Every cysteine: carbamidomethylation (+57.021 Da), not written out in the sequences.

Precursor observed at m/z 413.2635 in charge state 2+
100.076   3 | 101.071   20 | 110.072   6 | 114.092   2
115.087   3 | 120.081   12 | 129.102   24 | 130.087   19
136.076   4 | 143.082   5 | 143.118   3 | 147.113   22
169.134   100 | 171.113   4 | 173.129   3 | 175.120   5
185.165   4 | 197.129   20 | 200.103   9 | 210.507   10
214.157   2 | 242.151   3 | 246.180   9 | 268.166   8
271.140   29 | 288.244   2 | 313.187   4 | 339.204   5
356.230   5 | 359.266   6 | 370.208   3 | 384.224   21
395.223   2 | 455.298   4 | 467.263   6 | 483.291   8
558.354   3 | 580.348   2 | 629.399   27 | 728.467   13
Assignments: 169.13 -> a2, 271.14 -> int(AAQ), 629.40 -> y6, 129.10 -> y1-H2O, 147.11 -> y1, 384.22 -> int(AAQL), 197.13 -> b2, 101.07 -> Imm-Q, 130.09 -> y1-NH3, 728.47 -> y7, 246.18 -> y2, 200.10 -> int(AQ), 268.17 -> b3, 467.26 -> b5, 359.27 -> y3, 339.20 -> b4, 143.08 -> int(AA), 313.19 -> int(AQL), 171.11 -> int(VA), 242.15 -> int(QL), 370.21 -> int(VAAQ), 143.12 -> int(VA-CO), 115.09 -> int(AA-CO), 580.35 -> b6, 214.16 -> int(QL-CO)
Interpretation: PVAAQLVK
Confidence: 99%
Chemical formula: C38H68N10O10 | Theoretical neutral mass: 824.5120 Da | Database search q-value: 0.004 | Protein: ABC transporter substrate-binding protein (H16_A1399, Q0KBT6) | Species: Cupriavidus necator | Precursor neutral mass: 824.512 Da | Peptide ends: one end was not made by the enzyme

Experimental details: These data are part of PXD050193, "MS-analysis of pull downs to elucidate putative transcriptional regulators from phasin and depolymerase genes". The sample is from Cupriavidus necator H16. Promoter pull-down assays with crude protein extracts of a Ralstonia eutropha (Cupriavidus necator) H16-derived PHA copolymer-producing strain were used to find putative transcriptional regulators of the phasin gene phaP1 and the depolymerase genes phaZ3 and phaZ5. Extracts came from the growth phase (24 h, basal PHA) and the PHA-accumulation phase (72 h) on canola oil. Sample details: strain: Re2058/pCB113 (derived from H16); material: promoter pull-down eluate from crude protein extract; medium: mineral salts medium with canola oil and urea; treatment: promoter DNA pull-down. Proteolysis: trypsin. Instrument | Q Exactive HF. Processing: isotope clusters collapsed and converted to charge 1; other peaks left as measured.